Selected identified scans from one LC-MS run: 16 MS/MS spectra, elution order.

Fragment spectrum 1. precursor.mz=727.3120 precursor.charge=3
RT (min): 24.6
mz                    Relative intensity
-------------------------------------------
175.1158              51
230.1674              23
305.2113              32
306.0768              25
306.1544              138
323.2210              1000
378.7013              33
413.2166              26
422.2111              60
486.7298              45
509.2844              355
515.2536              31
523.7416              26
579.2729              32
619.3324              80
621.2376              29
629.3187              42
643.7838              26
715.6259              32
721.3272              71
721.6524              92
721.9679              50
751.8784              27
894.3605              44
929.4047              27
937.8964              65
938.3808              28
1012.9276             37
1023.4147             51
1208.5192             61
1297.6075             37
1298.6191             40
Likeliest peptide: [TMTpro]-EANHSEGQEGSEEADMR
Estimated probability: 99%
Fragment ions:
175.1158: y1
305.2113: tag ion
306.1544: y2
378.7013: b4++
413.2166: b5-H2O++
422.2111: b5++
486.7298: b6++
515.2536: b7++
579.2729: b8++
619.3324: b3
643.7838: b9++
721.3272: precursor-H2O+++
721.6524: precursor-NH3+++
894.3605: y8
929.4047: b15-NH3++
937.8964: b15++
1023.4147: y9

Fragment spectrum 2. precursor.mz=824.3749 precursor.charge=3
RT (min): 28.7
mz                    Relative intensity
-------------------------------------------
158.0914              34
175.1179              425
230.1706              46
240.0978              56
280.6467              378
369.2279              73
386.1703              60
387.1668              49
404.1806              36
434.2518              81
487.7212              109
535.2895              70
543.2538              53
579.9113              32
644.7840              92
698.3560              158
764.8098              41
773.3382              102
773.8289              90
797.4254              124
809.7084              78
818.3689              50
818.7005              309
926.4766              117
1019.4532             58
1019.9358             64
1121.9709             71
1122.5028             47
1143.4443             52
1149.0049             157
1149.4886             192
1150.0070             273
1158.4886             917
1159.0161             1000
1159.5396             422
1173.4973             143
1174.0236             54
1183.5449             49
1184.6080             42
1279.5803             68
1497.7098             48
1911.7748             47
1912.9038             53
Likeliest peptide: [TMTpro]-ETYVEQEQGENANDRNDR
Estimated probability: 90%
Fragment ions:
158.0914: y1-NH3
175.1179: y1
280.6467: y4++
386.1703: y3-H2O
387.1668: y3-NH3
404.1806: y3
434.2518: b1
487.7212: y8++
543.2538: y4-NH3
644.7840: y11++
698.3560: b3
764.8098: y13-NH3++
773.3382: y13++
797.4254: b4
818.3689: precursor-H2O+++
818.7005: precursor-NH3+++
926.4766: b5
1019.4532: y17++
1149.0049: b17++
1497.7098: b10

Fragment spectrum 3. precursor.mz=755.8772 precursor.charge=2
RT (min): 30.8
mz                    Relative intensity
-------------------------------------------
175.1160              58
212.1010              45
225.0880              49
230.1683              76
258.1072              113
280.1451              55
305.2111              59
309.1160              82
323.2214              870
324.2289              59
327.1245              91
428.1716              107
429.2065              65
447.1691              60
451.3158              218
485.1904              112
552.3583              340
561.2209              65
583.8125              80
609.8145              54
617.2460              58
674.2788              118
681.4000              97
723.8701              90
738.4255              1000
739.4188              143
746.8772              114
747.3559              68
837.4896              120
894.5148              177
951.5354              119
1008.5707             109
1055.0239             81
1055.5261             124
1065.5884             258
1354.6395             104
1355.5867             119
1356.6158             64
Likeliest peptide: [Acetyl]-AGSSTGGGGVGETK[TMTpro]
Estimated probability: 99%
Fragment ions:
258.1072: b3
305.2111: tag ion
327.1245: b4-H2O
428.1716: b5-H2O
451.3158: y1
485.1904: b6-H2O
552.3583: y2
583.8125: y10++
617.2460: b8
674.2788: b9
681.4000: y3
738.4255: y4
746.8772: precursor-H2O++
747.3559: precursor-NH3++
837.4896: y5
894.5148: y6
951.5354: y7
1008.5707: y8
1065.5884: y9

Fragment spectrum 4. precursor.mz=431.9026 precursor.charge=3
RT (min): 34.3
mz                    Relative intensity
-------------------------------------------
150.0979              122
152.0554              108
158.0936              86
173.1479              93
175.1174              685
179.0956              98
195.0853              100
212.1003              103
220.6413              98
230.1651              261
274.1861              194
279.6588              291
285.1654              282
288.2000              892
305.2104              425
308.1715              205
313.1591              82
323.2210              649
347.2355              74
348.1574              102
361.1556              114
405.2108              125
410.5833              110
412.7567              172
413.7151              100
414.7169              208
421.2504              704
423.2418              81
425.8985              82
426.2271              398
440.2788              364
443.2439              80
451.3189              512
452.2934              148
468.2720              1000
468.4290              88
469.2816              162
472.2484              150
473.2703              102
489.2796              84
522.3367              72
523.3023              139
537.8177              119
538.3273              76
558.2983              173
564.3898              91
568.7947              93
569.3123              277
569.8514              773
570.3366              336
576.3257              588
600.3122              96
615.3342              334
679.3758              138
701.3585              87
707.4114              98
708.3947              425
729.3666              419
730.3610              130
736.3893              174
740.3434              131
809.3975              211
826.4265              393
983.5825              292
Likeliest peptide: [TMTpro]-YPNGHFVR
Estimated probability: 99%
Fragment ions:
158.0936: y1-NH3
175.1174: y1
274.1861: y2
279.6588: y4++
305.2104: tag ion
308.1715: y5++
405.2108: y7-NH3++
413.7151: y7++
421.2504: y3
425.8985: precursor-H2O+++
426.2271: precursor-NH3+++
440.2788: a1
468.2720: b1
615.3342: y5
679.3758: b3
708.3947: a4
729.3666: y6
736.3893: b4
809.3975: y7-NH3
826.4265: y7

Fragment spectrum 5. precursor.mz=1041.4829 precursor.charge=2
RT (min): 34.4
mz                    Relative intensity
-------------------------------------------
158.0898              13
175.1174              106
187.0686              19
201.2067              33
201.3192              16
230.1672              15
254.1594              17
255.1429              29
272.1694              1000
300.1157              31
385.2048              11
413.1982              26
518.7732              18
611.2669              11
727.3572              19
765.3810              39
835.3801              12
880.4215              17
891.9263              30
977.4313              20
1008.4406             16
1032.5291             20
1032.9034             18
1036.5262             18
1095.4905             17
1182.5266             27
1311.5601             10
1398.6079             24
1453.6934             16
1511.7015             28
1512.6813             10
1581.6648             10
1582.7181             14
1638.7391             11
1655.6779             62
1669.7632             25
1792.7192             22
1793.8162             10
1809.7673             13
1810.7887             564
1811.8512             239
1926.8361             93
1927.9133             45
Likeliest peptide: [Acetyl]-AADISESSGADC[Carbamidomethyl]K[TMTpro]GDPR
Estimated probability: 90%
Fragment ions:
158.0898: y1-NH3
175.1174: y1
187.0686: int AD
254.1594: y2-H2O
255.1429: y2-NH3
272.1694: y2
300.1157: b3
385.2048: a4
413.1982: b4
611.2669: b6-H2O
765.3810: int DC[Carbamidomethyl]K[TMTpro]G
835.3801: y13++
891.9263: y14++
1453.6934: y11
1582.7181: y12
1638.7391: b13
1669.7632: y13
1810.7887: b15

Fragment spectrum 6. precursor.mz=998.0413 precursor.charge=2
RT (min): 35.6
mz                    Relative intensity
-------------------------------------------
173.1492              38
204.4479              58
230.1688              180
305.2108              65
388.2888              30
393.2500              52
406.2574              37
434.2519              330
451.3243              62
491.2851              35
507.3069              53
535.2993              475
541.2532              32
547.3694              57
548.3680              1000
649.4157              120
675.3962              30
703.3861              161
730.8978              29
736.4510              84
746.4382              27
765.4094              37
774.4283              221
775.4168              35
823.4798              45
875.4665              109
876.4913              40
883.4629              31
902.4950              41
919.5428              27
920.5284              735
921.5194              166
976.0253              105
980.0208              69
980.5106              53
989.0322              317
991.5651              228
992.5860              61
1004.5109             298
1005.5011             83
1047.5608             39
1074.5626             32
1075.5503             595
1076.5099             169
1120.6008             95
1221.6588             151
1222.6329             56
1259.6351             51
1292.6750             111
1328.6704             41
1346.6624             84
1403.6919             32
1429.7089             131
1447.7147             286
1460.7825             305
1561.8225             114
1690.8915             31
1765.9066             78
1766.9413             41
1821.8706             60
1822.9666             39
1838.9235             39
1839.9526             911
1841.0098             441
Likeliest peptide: [TMTpro]-ETPAATEAPSSTPK[TMTpro]
Estimated probability: 99%
Fragment ions:
305.2108: tag ion
406.2574: a1
434.2519: b1
451.3243: y1
507.3069: a2
535.2993: b2
541.2532: int PAATEA
548.3680: y2
649.4157: y3
675.3962: a4
703.3861: b4
730.8978: y12++
736.4510: y4
774.4283: b5
823.4798: y5
875.4665: b6
920.5284: y6
989.0322: precursor-H2O++
991.5651: y7
1004.5109: b7
1047.5608: a8
1075.5503: b8
1120.6008: y8
1221.6588: y9
1259.6351: b10
1292.6750: y10
1328.6704: b11-H2O
1346.6624: b11
1429.7089: b12-H2O
1447.7147: b12
1460.7825: y12
1561.8225: y13

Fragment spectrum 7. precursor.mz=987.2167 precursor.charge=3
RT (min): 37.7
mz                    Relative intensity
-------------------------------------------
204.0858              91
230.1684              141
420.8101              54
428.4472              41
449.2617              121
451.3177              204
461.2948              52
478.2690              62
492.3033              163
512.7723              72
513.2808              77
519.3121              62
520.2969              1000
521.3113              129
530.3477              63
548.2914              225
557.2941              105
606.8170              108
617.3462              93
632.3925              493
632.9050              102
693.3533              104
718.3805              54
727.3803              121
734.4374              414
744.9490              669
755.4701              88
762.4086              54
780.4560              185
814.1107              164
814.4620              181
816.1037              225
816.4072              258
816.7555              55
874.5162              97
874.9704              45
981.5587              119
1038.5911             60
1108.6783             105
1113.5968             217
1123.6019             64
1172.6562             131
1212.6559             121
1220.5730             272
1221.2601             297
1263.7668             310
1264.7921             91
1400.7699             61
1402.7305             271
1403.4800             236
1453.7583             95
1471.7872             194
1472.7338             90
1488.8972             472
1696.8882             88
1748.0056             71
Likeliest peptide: [TMTpro]-SGAPPPSGSAVSTAPQPK[TMTpro]PADK[TMTpro]
Estimated probability: 90%
Fragment ions:
449.2617: b2
451.3177: y1
492.3033: a3
520.2969: b3
617.3462: b4
632.3925: y6++
734.4374: y4
744.9490: y8++
755.4701: int PQPK[TMTpro]
780.4560: y9++
874.5162: y11++
981.5587: precursor-NH3+++
1113.5968: b10
1212.6559: b11
1263.7668: y6
1453.7583: b14-H2O
1471.7872: b14
1488.8972: y8
1696.8882: b16
1748.0056: y11

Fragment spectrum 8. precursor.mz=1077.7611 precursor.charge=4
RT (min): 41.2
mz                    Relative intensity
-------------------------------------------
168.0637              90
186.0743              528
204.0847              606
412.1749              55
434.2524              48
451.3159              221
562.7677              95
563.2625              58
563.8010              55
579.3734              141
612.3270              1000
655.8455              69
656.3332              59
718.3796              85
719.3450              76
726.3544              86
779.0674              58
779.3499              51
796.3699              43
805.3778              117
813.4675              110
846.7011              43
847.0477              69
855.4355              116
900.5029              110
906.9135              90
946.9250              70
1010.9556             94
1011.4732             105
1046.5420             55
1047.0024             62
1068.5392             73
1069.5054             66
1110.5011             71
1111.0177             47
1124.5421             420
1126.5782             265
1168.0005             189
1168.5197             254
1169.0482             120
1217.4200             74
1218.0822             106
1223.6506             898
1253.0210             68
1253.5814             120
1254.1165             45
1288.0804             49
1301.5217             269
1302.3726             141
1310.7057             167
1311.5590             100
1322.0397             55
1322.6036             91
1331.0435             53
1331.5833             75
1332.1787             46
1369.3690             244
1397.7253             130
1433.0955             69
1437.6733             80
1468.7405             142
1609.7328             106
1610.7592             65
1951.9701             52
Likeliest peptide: [TMTpro]-LHREFHHGPDPTDTAPGEQAQDVASSPPESSFQK[TMTpro]
Estimated probability: 90%
Fragment ions:
451.3159: y1
563.8010: y7++
579.3734: y2
612.3270: y8++
655.8455: y9++
726.3544: y11-NH3++
813.4675: y4
900.5029: y5
1223.6506: y8
1397.7253: y10
1468.7405: y11

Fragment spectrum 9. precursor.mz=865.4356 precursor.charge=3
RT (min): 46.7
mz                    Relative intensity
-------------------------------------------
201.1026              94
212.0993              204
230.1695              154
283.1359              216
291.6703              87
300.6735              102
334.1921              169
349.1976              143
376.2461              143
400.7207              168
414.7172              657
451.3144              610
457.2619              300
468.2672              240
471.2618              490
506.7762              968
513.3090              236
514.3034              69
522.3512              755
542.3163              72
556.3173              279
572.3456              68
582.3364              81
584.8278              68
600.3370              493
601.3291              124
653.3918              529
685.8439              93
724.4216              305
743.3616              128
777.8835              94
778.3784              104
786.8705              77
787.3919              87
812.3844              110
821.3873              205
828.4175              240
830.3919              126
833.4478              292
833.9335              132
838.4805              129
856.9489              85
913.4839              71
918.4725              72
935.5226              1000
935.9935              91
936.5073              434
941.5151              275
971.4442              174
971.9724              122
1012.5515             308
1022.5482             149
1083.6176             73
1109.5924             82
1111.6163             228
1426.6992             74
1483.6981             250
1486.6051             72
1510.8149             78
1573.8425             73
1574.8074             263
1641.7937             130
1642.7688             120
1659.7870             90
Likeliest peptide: [TMTpro]-AHSPMIAVGSDDSSPNAMAK[TMTpro]
Estimated probability: 99%
Fragment ions:
212.0993: int PN
283.1359: int PNA
291.6703: b3-H2O++
300.6735: b3++
349.1976: b4++
376.2461: b1
414.7172: b5++
451.3144: y1
468.2672: y6++
471.2618: b6++
506.7762: b7++
513.3090: b2
522.3512: y2
556.3173: b8++
572.3456: a3
582.3364: b3-H2O
584.8278: b9++
600.3370: b3
653.3918: y3
685.8439: b11++
724.4216: y4
743.3616: b12++
777.8835: b13-H2O++
778.3784: b13-H2O++ iso1
786.8705: b13++
821.3873: b14-H2O++
828.4175: b5
830.3919: b14++
838.4805: y5
935.5226: y6
941.5151: b6
971.4442: b17++
1012.5515: b7
1022.5482: y7
1083.6176: a8
1109.5924: y8
1111.6163: b8
1426.6992: y11
1483.6981: y12
1641.7937: b14-H2O
1659.7870: b14

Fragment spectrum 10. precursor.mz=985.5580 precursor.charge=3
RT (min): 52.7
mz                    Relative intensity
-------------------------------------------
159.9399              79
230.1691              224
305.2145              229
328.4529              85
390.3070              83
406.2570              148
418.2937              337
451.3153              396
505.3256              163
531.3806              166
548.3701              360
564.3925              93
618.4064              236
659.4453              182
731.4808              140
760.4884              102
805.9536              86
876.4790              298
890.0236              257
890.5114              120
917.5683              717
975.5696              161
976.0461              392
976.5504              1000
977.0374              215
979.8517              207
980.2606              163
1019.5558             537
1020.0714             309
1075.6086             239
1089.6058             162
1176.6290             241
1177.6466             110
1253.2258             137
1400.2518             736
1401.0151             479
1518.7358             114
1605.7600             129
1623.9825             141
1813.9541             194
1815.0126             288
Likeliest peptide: [TMTpro]-LLQTTNNSPMNSK[TMTpro]PQQIK[TMTpro]
Estimated probability: 99%
Fragment ions:
305.2145: tag ion
390.3070: a1
418.2937: b1
451.3153: y1
531.3806: b2
564.3925: y2
659.4453: b3
760.4884: b4
890.0236: y10++
917.5683: y5
975.5696: b6
1019.5558: b13++
1089.6058: b7
1176.6290: b8

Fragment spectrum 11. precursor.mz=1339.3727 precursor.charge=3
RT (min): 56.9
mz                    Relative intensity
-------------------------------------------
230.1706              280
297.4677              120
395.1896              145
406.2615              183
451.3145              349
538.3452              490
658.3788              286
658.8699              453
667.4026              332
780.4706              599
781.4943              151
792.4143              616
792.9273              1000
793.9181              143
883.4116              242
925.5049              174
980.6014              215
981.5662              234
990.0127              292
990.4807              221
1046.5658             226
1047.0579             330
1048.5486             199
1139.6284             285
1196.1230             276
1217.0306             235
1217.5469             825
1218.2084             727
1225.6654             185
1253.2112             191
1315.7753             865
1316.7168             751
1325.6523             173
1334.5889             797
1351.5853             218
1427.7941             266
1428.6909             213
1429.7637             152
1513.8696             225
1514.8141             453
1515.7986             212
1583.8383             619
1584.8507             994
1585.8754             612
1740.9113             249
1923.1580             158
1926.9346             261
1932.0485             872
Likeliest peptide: [TMTpro]-TGQEYK[TMTpro]PGNPPAEIGQNISSNSSASILESK[TMTpro]
Estimated probability: 90%
Fragment ions:
395.1896: int PPAE
406.2615: b1
451.3145: y1
538.3452: y2
658.3788: b6++
667.4026: y3
780.4706: y4
980.6014: y6
1225.6654: y9
1315.7753: b6
1583.8383: b9
1584.8507: b9 iso1
1740.9113: y14

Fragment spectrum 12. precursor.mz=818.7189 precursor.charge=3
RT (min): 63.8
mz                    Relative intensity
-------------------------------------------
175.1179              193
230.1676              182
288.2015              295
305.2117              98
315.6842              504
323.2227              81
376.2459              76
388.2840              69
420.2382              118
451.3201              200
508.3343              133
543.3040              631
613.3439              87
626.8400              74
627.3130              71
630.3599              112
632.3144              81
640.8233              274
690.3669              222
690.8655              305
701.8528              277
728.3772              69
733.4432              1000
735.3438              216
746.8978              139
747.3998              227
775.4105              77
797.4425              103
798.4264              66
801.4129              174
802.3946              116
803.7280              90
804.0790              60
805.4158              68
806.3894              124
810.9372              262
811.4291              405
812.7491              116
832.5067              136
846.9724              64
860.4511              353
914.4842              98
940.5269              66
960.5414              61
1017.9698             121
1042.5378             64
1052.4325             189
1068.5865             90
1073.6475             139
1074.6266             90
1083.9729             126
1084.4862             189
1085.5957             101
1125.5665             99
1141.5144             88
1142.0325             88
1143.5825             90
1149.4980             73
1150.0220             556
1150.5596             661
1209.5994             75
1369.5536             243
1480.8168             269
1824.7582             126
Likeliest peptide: [TMTpro]-DAEDAMDAMDGAVLDGRELR
Estimated probability: 90%
Fragment ions:
175.1179: y1
288.2015: y2
305.2117: tag ion
315.6842: y5++
420.2382: b1
543.3040: y10++
613.3439: y5-NH3
630.3599: y5
701.8528: y13++
728.3772: y6-NH3
735.3438: b4
806.3894: b5
940.5269: y8-NH3
1017.9698: y19++
1052.4325: b7
1068.5865: y10-NH3
1083.9729: b18++
1085.5957: y10
1369.5536: b10
1824.7582: b15

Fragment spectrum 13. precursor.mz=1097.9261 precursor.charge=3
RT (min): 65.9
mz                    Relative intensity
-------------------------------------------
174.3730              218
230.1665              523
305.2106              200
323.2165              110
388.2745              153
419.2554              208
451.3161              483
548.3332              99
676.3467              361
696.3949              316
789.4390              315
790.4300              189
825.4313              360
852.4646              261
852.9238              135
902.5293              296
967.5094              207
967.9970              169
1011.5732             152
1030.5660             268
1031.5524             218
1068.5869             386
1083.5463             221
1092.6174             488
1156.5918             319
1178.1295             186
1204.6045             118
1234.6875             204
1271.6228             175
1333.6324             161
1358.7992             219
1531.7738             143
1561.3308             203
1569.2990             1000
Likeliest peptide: [TMTpro]-NQELLQSQLTEK[TMTpro]DSMIENMK[TMTpro]
Estimated probability: 99%
Fragment ions:
305.2106: tag ion
419.2554: b1
451.3161: y1
548.3332: int K[TMTpro]D
676.3467: b3
696.3949: y3
789.4390: b4
825.4313: y4
852.4646: y9++
902.5293: b5
967.5094: y11++
1030.5660: b6
1068.5869: b13++
1156.5918: y7
1271.6228: y8

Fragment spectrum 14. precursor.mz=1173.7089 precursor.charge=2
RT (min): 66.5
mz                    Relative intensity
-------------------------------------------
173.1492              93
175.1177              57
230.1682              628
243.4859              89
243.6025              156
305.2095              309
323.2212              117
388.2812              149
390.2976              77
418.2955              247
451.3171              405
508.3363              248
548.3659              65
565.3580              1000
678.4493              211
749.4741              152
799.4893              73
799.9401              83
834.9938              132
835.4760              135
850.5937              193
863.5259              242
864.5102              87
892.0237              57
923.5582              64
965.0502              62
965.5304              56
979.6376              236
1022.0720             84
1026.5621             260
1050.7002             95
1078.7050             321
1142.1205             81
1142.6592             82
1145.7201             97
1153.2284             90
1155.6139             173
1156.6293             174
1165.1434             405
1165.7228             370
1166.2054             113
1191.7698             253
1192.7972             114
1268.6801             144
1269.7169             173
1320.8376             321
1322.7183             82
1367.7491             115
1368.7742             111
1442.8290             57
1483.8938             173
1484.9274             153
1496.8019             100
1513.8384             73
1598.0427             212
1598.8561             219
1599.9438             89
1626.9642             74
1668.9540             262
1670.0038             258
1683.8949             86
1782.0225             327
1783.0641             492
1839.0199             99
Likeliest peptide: [TMTpro]-LK[TMTpro]EVLEYNAIGGK[TMTpro]
Estimated probability: 99%
Fragment ions:
390.2976: a1
418.2955: b1
451.3171: y1
508.3363: y2
565.3580: y3
678.4493: y4
749.4741: y5
799.4893: b8++
834.9938: b9++
850.5937: b2
863.5259: y6
965.0502: y12++
979.6376: b3
1078.7050: b4
1155.6139: y8
1191.7698: b5
1320.8376: b6
1367.7491: y10
1483.8938: b7
1496.8019: y11
1668.9540: b9
1782.0225: b10

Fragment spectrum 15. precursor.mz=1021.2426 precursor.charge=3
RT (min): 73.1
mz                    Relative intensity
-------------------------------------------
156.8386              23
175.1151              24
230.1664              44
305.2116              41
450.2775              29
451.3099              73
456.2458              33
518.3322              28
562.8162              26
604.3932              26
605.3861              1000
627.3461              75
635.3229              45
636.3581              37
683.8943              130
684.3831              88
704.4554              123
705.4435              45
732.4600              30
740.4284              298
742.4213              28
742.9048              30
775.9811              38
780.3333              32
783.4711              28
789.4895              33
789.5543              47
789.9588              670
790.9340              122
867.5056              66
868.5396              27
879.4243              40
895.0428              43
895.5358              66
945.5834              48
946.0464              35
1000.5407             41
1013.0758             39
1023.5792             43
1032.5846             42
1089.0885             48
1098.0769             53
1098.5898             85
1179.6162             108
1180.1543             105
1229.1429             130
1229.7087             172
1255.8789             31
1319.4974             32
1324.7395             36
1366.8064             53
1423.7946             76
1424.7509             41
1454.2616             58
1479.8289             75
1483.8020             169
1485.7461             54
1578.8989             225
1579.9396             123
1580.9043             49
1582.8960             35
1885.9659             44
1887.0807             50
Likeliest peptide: [TMTpro]-SNEGK[TMTpro]ELLVPLTSSMYVPGK[TMTpro]
Estimated probability: 90%
Fragment ions:
305.2116: tag ion
451.3099: y1
562.8162: b5++
605.3861: y3
627.3461: b6++
635.3229: b3
683.8943: b7++
704.4554: y4
740.4284: b8++
742.4213: y11++
789.9588: b9++
867.5056: y5
895.0428: b11++
1023.5792: b14-H2O++
1032.5846: b14++
1089.0885: b15-H2O++
1179.6162: b16++
1479.8289: b8
1483.8020: y11
1578.8989: b9
1582.8960: y12

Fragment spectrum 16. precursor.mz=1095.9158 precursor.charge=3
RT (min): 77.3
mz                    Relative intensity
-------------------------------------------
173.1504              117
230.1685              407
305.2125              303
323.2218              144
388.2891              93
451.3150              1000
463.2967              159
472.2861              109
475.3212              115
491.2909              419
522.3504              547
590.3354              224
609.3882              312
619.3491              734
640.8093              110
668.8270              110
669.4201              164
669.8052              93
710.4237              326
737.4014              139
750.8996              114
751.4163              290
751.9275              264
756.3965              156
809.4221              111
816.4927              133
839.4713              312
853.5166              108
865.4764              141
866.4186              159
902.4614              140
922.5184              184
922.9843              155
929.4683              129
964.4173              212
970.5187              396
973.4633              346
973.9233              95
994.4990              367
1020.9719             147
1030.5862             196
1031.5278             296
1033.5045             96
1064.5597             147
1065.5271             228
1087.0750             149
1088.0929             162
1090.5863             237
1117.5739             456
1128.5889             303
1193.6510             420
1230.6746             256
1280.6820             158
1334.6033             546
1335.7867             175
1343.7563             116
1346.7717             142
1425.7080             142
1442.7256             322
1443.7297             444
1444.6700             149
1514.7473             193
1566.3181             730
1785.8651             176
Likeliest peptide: [TMTpro]-WQPGEEPAGSVVQDSRLDTIFFAK[TMTpro]
Estimated probability: 90%
Fragment ions:
305.2125: tag ion
451.3150: y1
463.2967: a1
491.2909: b1
522.3504: y2
619.3491: b2
669.4201: y3
756.3965: b4-NH3
816.4927: y4
902.4614: b5
922.5184: y13++
1031.5278: b6
1425.7080: b11-NH3
1442.7256: b11
1443.7297: b11 iso1

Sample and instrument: Species listed for the study: Homo sapiens and Bos taurus. Sample details: strain: Expi293; material: cell line tryptic peptides; treatment: Tris quench. Proteolysis was carried out with trypsin. Instrument: Orbitrap Ascend, HCD.